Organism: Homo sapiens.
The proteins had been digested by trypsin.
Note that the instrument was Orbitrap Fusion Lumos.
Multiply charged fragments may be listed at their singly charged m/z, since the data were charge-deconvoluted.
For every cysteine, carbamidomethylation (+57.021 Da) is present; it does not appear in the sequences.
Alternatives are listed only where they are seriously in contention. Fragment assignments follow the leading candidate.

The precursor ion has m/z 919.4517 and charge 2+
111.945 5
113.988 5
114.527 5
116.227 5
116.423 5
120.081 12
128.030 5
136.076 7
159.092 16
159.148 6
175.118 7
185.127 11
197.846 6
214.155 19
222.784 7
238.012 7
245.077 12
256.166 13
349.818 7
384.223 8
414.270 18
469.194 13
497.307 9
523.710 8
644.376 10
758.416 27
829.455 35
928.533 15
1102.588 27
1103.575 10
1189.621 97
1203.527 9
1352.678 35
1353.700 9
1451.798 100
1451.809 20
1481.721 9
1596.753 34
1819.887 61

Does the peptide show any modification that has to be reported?
Yes. To report: a heavy SILAC label on R16.

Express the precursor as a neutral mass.
Subtract 1.00728 from the m/z and multiply the result by 2: 1836.889 Da.

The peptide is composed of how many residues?
Number of residues: 16.

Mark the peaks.
185.127 → y1
256.166 → y2
384.223 → y3
497.307 → y4
644.376 → y5
758.416 → y6
829.455 → y7
928.533 → y8
1102.588 → y10
1189.621 → y11
1352.678 → y12
1481.721 → y13
1596.753 → y14
469.194 → b4-17
214.155 → a2
245.077 → internal-DE
120.081 → F immonium
136.076 → Y immonium

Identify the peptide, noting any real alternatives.
QLDEYSSSVANFLQAR[Label:13C(6)15N(4)]
P(correct): 99%

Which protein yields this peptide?
Long-chain fatty acid transport protein 4 (SLC27A4, Q6P1M0), residues 106 to 121.